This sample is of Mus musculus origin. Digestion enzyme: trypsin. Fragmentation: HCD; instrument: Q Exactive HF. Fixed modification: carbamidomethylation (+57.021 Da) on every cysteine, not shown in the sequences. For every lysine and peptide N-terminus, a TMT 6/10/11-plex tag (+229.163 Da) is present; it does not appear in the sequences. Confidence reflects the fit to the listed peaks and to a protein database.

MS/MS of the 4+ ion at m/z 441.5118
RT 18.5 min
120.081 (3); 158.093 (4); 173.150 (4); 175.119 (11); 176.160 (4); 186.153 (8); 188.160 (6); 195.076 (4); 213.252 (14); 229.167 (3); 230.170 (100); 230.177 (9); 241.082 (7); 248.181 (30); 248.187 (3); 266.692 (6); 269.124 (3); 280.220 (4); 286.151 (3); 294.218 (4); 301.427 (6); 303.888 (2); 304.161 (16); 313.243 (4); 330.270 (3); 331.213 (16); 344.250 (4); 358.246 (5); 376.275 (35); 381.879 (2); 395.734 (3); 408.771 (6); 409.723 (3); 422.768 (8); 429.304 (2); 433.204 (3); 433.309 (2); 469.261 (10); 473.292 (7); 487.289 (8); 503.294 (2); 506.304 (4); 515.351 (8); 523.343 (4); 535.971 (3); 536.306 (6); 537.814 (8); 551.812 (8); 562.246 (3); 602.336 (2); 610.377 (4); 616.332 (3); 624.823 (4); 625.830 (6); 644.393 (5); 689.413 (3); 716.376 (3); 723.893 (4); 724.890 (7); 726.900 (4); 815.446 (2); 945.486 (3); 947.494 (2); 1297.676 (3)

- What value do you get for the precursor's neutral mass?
  1762.018 Da, obtained as 4 × (m/z − 1.00728).

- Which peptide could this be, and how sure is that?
  KQEEEERK 99%

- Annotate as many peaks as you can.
  whole tag at 230.17; y2^2+ at 266.69; b1^2+ at 294.22; y3^2+ at 331.21; b2^2+ at 358.25; y1 at 376.28; y4^2+ at 395.73; b3^2+ at 422.77; b4^2+ at 487.29; y2-17 at 515.35; b5^2+ at 551.81; b6^2+ at 616.33; y3-17 at 644.39

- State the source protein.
  Unconventional myosin-VI (Myo6, Q64331), residues 965 to 972; the same sequence is also encoded elsewhere (other genes: 1).

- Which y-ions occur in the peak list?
  y1, y2, y3 and y4.

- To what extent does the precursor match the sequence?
  The error is -0.7 ppm, given a calculated m/z of 441.5121.